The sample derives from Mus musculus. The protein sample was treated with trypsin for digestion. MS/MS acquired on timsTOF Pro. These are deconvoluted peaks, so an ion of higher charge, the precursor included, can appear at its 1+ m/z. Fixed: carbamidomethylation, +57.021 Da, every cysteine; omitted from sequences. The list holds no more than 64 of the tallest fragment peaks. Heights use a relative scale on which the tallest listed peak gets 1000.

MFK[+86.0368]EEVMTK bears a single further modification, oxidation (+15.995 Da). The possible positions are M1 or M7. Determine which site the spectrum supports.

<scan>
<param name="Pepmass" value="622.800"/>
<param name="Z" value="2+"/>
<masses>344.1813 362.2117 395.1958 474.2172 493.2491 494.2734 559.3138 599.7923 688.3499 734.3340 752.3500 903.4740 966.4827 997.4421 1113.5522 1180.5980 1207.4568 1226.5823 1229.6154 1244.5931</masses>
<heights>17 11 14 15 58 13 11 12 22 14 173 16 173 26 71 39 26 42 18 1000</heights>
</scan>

The observation of y6 at 752.3500, y7 at 966.4827 and y8 at 1113.5522 is consistent with M7 and inconsistent with M1. M7 bears the modification, and the peptide is MFK[+86.0368]EEVM[+15.9949]TK.

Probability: 0.90
Marked peaks:
mz,ion
395.1958,y3
752.3500,y6
966.4827,y7
1113.5522,y8
493.2491,b3
997.4421,b7
559.3138,y5-CH4SO
688.3499,y6-CH4SO
734.3340,y6-H2O
1244.5931,parent